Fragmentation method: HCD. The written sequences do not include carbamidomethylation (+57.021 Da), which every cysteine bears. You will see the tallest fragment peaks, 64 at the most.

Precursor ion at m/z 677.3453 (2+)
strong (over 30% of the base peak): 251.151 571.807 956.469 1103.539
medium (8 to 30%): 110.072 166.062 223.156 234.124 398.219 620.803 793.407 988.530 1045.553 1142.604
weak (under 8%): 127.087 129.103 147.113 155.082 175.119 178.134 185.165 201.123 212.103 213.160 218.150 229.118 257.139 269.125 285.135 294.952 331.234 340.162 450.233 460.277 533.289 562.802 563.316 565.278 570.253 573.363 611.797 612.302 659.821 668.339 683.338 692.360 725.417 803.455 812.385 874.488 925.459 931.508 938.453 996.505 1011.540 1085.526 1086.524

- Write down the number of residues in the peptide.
  It contains 11 residues.

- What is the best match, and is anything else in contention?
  {"LHFYTELSSTR": "near certain"}

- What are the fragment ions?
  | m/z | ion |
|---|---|
| 175.12 | y1 |
| 450.23 | y4 |
| 563.32 | y5 |
| 692.36 | y6 |
| 793.41 | y7 |
| 956.47 | y8 |
| 1103.54 | y9 |
| 620.80 | y10^2 |
| 251.15 | b2 |
| 398.22 | b3 |
| 938.45 | y8-H2O |
| 1085.53 | y9-H2O |
| 611.80 | y10-H2O^2 |
| 223.16 | a2 |
| 668.34 | parent-H2O^2 |
| 201.12 | internal LS |
| 257.14 | internal HF-CO |
| 285.14 | internal HF |
| 110.07 | imm. H |
| 612.30 | y10-H2O^2 iso1 |
| 1086.52 | y9-H2O iso1 |

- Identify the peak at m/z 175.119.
  That peak, m/z 175.119, is y1: the last residue (R), charge 1+.